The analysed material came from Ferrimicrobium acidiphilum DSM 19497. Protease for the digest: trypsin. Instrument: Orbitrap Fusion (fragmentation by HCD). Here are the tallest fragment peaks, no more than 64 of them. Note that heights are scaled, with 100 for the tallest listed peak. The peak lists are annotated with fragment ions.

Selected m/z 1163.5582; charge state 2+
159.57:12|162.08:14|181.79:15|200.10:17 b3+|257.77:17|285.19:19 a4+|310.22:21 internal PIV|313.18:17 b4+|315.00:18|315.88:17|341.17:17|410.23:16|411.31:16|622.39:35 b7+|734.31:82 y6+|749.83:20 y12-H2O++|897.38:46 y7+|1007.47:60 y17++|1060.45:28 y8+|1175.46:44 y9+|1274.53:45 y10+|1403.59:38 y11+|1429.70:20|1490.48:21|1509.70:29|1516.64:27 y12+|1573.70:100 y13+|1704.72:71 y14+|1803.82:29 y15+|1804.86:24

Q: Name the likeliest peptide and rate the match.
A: AAGLPIVMGLEVDYYPEAM[Oxidation]DR
How sure: high